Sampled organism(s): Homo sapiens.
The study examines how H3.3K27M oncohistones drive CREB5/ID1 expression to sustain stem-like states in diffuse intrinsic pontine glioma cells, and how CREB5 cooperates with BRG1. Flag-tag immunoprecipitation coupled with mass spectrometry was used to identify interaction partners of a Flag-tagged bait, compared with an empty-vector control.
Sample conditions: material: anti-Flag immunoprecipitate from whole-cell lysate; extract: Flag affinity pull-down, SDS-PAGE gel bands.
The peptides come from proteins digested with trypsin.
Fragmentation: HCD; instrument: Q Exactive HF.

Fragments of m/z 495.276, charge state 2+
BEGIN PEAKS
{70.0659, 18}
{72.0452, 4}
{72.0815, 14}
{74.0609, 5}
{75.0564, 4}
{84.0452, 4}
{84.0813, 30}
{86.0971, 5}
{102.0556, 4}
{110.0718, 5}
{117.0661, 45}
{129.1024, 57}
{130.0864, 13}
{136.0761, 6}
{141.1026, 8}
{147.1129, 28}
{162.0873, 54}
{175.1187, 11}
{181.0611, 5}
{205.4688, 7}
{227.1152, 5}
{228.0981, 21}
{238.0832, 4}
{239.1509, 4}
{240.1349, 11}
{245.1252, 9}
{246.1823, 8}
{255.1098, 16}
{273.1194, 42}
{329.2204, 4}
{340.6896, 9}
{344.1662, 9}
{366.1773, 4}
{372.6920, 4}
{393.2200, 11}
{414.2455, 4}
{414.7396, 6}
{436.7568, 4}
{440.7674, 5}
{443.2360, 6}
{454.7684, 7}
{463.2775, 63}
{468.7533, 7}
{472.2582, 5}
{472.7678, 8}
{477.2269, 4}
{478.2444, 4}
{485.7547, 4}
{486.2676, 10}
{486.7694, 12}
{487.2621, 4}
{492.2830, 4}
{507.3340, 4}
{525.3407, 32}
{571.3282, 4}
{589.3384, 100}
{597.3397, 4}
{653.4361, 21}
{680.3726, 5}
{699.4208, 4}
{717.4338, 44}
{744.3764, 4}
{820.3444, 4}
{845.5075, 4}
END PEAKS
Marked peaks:
- 147.11: y1+ +K
- 246.18: y2+ +V
- 393.22: y3+ +M(ox)
- 492.28: y4+ +V
- 589.34: y5+ +P
- 717.43: y6+ +K
- 845.51: y7+ +Q
- 273.12: b2+ +(cam)-SQ
- 597.34: b5+ +KPV
- 744.38: b6+ +M(ox)
- 372.69: b6++
- 129.10: y1-H2O+
- 130.09: y1-NH3+
- 329.22: y3-CH4SO+
- 525.34: y5-CH4SO+
- 653.44: y6-CH4SO+
- 414.74: y7-NH3++
- 255.11: b2-H2O+
- 680.37: b6-CH4SO+
- 117.07: a1+
- 245.13: a2+
- 463.28: prec-CH4SO++
- 486.27: prec-H2O++
- 486.77: prec-NH3++
- 344.17: internal PVM(ox)
- 443.24: internal PVM(ox)V
- 472.26: internal KPVM(ox)
- 70.07: imm P
- 72.08: imm V
- 84.05: imm Q-NH3
- 84.08: imm K-NH3
ID: (cam)-SQKPVM(ox)VK
Assignment confidence: 0.85
Could also be: another sequence or form, 0.15
Modified residues: carbamidomethylation on the N-terminus and oxidation on M6; Matched intensity: 72%; Bond coverage: 7 of 7; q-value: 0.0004; Taxon: Homo sapiens; Neutral mass: 988.537 Da; Order not fixed by the main ion series: none